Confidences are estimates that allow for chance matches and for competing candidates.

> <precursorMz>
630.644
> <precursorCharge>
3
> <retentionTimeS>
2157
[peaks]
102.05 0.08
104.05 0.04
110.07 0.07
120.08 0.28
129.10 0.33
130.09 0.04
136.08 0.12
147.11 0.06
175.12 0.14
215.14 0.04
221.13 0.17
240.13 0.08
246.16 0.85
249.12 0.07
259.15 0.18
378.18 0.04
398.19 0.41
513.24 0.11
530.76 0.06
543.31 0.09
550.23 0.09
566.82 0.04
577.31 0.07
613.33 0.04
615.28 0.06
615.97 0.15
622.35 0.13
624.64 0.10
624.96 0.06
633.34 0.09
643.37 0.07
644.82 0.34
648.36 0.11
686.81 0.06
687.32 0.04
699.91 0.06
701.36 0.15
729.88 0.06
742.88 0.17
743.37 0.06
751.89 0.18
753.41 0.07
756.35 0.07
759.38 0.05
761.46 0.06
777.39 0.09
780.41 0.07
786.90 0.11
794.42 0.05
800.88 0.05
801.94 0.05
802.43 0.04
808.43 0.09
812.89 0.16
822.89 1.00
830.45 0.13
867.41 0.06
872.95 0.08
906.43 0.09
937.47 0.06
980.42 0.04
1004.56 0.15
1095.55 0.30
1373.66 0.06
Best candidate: TFLRDFLSDYDRDAR (99%)
PTMs: none; Formula: C83H124N24O27; Explained intensity: 51%; Bond coverage: 8 of 14; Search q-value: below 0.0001; Taxon: Akkermansia muciniphila; Observed mass: 1888.910 Da; Residues the ladder does not order: T1-F2, L3-R4, L7-D9, Y10-D11, R12-D13
Identified fragments: [(120.08, "imm(F)"), (136.08, "imm(Y)"), (175.12, "y(1)"), (221.13, "a(2)"), (246.16, "y(2)"), (249.12, "b(2)"), (259.15, "y(4)^2"), (398.19, "y(6)^2"), (550.23, "internal DYDR"), (615.28, "y(5)-NH3"), (624.64, "prec-H2O^3"), (633.34, "b(5)"), (686.81, "y(11)^2"), (687.32, "b(11)^2"), (756.35, "y(12)-NH3^2"), (780.41, "b(6)"), (812.89, "y(13)-NH3^2"), (822.89, "b(13)^2"), (1095.55, "b(9)")]
Likely also present: RPGSDLRYDLDITLEEAAKGCAK/4 at m/z 631.07, with y(1) 147.11, y(4) 378.18, b(5) 513.24, y(6) 577.31, y(8) 777.39, y(9) 906.43

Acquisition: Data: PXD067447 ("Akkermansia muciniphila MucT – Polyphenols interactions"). Source organism: Akkermansia muciniphila ATCC BAA-835. Sample conditions: strain: MucT (ATCC BAA-835); material: cells; medium: basal medium; treatment: vehicle control; time: 12 h. Protease for the digest: trypsin. The spectra come from Orbitrap Exploris 480, and fragmentation was by HCD.